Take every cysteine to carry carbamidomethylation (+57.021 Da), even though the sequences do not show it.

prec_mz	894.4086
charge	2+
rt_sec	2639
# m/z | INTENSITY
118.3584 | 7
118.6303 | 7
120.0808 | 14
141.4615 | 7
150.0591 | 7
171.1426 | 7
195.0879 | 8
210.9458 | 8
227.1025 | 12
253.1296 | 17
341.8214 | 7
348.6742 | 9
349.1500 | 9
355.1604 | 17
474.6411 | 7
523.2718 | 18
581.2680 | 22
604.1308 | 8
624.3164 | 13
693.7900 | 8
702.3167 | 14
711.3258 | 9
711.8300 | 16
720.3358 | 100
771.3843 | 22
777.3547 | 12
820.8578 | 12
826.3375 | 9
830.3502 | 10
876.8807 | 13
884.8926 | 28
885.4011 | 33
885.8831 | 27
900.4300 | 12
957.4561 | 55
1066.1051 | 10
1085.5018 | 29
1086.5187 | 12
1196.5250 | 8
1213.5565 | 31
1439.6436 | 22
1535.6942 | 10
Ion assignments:
imm F: 120.0808
PE internal: 227.1025
y2: 253.1296
b3: 349.1500
PEQ internal: 355.1604
y4: 523.2718
y5: 624.3164
y12-H2O²⁺: 711.3258
y12-NH3²⁺: 711.8300
y12²⁺: 720.3358
y6: 771.3843
y13²⁺: 777.3547
prec-H2O²⁺: 885.4011
prec-NH3²⁺: 885.8831
y7: 900.4300
y8: 957.4561
y9: 1085.5018
y10-NH3: 1196.5250
y10: 1213.5565
y12: 1439.6436
b13: 1535.6942
Interpretation: FSNPEQQGEFTNRPH
Match confidence: firm, 99%
Calculated monoisotopic mass: 1786.8023 Da | Error: +0.2 ppm | Matched intensity: 69% | Bond coverage: 10 of 14 | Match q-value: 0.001 | Protein match: glutathione transferase (AXG93_2752s2040, A0A176VTQ0) | Taxon: Marchantia polymorpha

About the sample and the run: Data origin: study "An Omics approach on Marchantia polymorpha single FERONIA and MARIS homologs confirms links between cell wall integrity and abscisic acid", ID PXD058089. Organism: Marchantia polymorpha. Conditions of this sample: run type: fraction series; material: thallus with rhizoids; pooled conditions: Tak-1, Tak-2, Mpfer-1, Mpmri-1; extract: strong cation exchange fractionation; fraction: SCX fraction 8. Digestion enzyme: trypsin. Spectra were acquired by HCD fragmentation; the instrument was Q Exactive Plus.